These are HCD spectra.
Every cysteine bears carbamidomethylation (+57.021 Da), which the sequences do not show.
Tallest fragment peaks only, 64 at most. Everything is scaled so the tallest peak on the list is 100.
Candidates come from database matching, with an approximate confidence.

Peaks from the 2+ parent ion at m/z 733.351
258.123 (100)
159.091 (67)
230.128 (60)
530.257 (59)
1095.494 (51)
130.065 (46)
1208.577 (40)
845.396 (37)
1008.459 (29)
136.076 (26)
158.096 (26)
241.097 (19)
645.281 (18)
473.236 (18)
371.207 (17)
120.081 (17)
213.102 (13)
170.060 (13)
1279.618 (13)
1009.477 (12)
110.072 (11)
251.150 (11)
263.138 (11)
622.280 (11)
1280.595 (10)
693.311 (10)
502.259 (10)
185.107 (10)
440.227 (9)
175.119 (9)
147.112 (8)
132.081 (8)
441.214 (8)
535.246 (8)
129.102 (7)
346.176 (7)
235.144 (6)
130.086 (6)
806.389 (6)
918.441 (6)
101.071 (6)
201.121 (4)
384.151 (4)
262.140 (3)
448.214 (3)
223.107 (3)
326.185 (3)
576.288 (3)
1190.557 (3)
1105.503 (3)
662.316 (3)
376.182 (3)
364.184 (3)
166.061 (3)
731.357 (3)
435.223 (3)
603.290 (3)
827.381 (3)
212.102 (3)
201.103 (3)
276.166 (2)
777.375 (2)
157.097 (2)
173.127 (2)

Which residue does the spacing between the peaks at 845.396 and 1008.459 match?
The observed gap, 163.063, agrees with the residue mass of tyrosine (Y), 163.063.

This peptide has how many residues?
Peptide length = 13 residues.

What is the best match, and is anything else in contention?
{"WALSYLSDGPNDK": "99%"}

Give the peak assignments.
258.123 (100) b(2)
159.091 (67) immonium W
230.128 (60) a(2)
530.257 (59) y(5)
1095.494 (51) y(10)
130.065 (46) n/a
1208.577 (40) y(11)
845.396 (37) y(8)
1008.459 (29) y(9)
136.076 (26) immonium Y
158.096 (26) n/a
241.097 (19) n/a
645.281 (18) y(6)
473.236 (18) y(4)
371.207 (17) b(3)
120.081 (17) n/a
213.102 (13) n/a
170.060 (13) n/a
1279.618 (13) y(12)
1009.477 (12) n/a
110.072 (11) n/a
251.150 (11) n/a
263.138 (11) n/a
622.280 (11) n/a
1280.595 (10) n/a
693.311 (10) n/a
502.259 (10) n/a
185.107 (10) n/a
440.227 (9) b(4)-H2O
175.119 (9) n/a
147.112 (8) y(1)
132.081 (8) n/a
441.214 (8) n/a
535.246 (8) n/a
129.102 (7) y(1)-H2O
346.176 (7) int LSY-H2O
235.144 (6) n/a
130.086 (6) y(1)-NH3
806.389 (6) n/a
918.441 (6) b(8)-H2O
101.071 (6) n/a
201.121 (4) int LS
384.151 (4) int DGPN
262.140 (3) y(2)
448.214 (3) n/a
223.107 (3) n/a
326.185 (3) n/a
576.288 (3) n/a
1190.557 (3) y(11)-H2O
1105.503 (3) n/a
662.316 (3) n/a
376.182 (3) y(3)
364.184 (3) int LSY
166.061 (3) n/a
731.357 (3) n/a
435.223 (3) int ALSY
603.290 (3) b(5)-H2O
827.381 (3) y(8)-H2O
212.102 (3) int PN
201.103 (3) n/a
276.166 (2) n/a
777.375 (2) n/a
157.097 (2) n/a
173.127 (2) int LS-CO

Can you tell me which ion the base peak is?
Ion: b(2). m/z: 258.123. Corresponds to the first 2 residues (WA), charge 1+.

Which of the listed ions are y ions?
y1, y2, y3, y4, y5, y6, y8, y9, y10, y11 and y12.

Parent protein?
Importin subunit alpha-5 (KPNA1, P52294), residues 276 to 288 (shared; other genes: 1).

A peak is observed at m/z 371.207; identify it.
The peak at m/z 371.207 comes from b(3), that is, the first 3 residues (WAL), charge 1+.